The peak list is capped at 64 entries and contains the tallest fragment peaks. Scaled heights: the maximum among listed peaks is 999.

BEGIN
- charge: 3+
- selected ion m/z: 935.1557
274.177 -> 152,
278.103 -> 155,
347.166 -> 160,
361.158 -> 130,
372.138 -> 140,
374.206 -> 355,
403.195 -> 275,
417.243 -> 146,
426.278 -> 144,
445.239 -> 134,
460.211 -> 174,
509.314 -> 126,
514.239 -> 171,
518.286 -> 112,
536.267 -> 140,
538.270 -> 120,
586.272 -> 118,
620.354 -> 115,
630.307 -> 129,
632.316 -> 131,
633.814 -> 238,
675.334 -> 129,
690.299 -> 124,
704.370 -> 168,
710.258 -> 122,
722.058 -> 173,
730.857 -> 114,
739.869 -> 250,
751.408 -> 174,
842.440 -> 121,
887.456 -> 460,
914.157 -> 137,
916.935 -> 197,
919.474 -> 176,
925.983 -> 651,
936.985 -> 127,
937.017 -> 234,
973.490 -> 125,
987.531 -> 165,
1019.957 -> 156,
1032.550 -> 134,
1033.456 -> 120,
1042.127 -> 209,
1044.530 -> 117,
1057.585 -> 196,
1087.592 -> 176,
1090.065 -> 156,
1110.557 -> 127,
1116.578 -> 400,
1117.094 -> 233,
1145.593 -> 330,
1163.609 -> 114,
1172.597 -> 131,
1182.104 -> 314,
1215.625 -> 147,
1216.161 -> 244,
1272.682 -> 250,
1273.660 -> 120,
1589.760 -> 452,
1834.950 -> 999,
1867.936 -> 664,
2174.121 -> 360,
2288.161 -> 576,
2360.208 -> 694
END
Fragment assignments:
m/z 887.456: y7
m/z 1834.950: y15
m/z 2174.121: y18
m/z 2288.161: y20
m/z 1215.625: y22 2+
m/z 374.206: b3
m/z 445.239: b4
m/z 973.490: y16-H2O 2+
Candidates, best first:
  LM(+15.99)LAAGGPLEPFWALYAVHNQPHVR | strong
Mods: oxidation on M2
Theoretical neutral mass: 2802.4428 Da
Mass error: +0.9 ppm
Intensity explained: 22%
Bonds covered: 6 of 24
From protein: Sulfite oxidase, mitochondrial (Suox, Q8R086)
Species: Mus musculus
Neutral mass: 2802.445 Da

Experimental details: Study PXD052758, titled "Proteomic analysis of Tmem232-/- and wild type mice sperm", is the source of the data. The sample under study is from Mus musculus. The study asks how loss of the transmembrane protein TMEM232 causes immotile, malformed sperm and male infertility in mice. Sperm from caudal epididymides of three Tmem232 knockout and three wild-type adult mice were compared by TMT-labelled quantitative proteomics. For digestion, trypsin was used. Data were collected on timsTOF Pro. Fragments with a clear isotope pattern were recalculated as singly charged ions.